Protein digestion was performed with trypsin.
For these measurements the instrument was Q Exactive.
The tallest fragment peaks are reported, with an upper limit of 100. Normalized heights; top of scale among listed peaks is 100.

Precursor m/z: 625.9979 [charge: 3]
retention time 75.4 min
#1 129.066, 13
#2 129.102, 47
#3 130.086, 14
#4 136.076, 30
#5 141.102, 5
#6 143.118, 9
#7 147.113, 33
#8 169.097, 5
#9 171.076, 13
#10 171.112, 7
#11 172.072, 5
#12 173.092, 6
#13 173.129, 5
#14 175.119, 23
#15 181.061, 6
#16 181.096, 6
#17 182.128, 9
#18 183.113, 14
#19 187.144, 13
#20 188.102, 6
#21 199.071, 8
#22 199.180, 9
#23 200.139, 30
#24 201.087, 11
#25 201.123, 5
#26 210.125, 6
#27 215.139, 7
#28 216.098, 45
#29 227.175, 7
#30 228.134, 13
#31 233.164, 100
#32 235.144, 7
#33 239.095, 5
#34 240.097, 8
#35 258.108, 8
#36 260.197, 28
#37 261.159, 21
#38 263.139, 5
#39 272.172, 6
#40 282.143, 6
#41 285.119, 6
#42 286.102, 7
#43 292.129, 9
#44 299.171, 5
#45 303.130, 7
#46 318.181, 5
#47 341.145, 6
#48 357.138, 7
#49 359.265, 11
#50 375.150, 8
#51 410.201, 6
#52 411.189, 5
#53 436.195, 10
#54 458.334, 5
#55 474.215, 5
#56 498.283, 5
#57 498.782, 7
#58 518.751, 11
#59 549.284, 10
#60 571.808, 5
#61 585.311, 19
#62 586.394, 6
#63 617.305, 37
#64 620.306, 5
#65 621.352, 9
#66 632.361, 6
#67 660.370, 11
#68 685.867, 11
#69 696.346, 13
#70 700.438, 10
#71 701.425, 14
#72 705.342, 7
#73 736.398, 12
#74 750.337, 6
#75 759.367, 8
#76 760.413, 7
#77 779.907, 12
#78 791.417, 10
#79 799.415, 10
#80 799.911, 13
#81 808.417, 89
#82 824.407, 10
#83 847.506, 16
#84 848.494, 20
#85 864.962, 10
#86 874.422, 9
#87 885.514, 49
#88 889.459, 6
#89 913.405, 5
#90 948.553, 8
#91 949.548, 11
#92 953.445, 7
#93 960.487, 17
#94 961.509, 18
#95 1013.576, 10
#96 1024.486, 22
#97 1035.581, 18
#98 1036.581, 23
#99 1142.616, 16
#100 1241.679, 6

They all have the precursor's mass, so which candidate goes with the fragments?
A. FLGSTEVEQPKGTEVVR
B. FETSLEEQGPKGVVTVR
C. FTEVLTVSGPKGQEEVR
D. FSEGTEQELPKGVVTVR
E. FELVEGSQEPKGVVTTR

Selected: A, FLGSTEVEQPKGTEVVR. Count of matched b and y ions: 15 for A, 2 for B, 2 for C, 2 for D and 3 for E.

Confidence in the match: 99%
Identified fragments:
175.119  y1
660.370  y6
885.514  y8
1013.576  y9
1142.616  y10
571.808  y10^2
1241.679  y11
621.352  y11^2
685.867  y12^2
736.398  y13^2
779.907  y14^2
808.417  y15^2
864.962  y16^2
261.159  b2
318.181  b3
498.283  y9-H2O^2
498.782  y9-NH3^2
799.415  y15-H2O^2
799.911  y15-NH3^2
233.164  a2
375.150  GSTE internal
Likely also present: TNSTFNQVVLK [z=2] - y1 147.113, b2 216.098, y2 260.197, b3 303.130, y3 359.265, y4 458.334, y5 586.394, y6 700.438, y7 847.506, y8 948.553, y9 1035.581